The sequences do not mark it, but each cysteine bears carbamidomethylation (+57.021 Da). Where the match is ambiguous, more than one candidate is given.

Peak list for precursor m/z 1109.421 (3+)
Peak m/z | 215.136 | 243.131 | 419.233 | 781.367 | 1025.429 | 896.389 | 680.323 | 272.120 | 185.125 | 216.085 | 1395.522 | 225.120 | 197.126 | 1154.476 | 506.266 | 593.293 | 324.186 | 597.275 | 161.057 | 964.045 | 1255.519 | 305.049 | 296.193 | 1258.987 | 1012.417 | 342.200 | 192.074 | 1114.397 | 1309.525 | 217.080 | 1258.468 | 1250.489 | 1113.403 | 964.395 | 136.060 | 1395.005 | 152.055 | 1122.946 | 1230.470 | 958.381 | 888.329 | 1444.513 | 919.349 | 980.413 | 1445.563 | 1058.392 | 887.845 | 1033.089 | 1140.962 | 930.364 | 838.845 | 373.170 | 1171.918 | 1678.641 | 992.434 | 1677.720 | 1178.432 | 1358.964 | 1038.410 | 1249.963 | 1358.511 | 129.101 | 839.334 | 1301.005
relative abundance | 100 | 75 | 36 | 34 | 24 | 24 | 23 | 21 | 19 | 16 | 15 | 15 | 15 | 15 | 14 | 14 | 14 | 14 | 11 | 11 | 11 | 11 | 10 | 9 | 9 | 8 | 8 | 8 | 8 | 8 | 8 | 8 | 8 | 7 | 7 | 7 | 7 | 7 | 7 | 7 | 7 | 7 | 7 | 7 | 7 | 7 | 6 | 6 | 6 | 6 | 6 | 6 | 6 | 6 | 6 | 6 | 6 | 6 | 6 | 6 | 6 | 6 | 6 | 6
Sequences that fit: none found
Measured neutral mass: 3325.241 Da

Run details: Source species: Homo sapiens. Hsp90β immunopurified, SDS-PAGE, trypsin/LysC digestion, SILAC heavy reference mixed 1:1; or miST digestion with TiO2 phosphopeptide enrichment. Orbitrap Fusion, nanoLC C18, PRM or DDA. Note that the instrument was Orbitrap Fusion.